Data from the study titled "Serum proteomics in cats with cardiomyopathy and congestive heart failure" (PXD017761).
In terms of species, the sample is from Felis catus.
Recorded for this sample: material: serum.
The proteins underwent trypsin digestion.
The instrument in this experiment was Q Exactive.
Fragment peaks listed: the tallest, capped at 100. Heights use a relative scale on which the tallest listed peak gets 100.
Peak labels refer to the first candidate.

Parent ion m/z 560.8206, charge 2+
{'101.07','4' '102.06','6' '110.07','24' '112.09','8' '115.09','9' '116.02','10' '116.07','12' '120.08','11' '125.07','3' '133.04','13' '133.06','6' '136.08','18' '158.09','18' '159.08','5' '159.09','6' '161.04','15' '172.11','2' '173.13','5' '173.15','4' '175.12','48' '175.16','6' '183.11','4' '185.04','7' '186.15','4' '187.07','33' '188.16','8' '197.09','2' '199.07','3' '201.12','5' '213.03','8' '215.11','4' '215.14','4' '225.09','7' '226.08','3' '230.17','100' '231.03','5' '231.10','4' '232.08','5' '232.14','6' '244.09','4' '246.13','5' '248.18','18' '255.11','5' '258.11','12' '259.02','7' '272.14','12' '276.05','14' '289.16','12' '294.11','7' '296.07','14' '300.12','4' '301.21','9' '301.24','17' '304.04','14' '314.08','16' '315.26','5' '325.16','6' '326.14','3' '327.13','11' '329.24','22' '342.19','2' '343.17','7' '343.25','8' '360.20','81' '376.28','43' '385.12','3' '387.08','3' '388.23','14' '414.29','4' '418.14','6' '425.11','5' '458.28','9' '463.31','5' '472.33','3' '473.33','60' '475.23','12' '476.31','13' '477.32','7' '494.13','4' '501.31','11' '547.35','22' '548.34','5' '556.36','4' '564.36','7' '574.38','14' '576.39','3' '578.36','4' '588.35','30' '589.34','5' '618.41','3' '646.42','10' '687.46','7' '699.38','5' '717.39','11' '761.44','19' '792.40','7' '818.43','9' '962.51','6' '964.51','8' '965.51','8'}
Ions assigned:
- 230.17: whole tag
- 360.20: y3
- 175.12: y1
- 547.35: b3
- 329.24: b1
- 761.44: b5
- 158.09: y1-NH3
- 301.24: a1
- 476.31: b2
- 475.23: y4
- 120.08: imm F
- 646.42: b4
- 112.09: imm R-NH3
- 343.17: y3-NH3
- 792.40: y7
- 232.14: y2
- 101.07: imm Q
- 215.11: y2-NH3
- 342.19: y3-H2O
Leading candidate: [TMT6plex]-VFAVN[Deamidated]QGR (secure)
Mods: a TMT 6/10/11-plex tag on the N-terminus and deamidation on N5; Elemental formula: C47[13C]4H82N13[15N]O14; Monoisotopic mass: 1119.6239 Da; Mass error: +2.4 ppm; Bond coverage: 7 of 7; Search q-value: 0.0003; Precursor neutral mass: 1119.627 Da; Order not shown by the fragments: none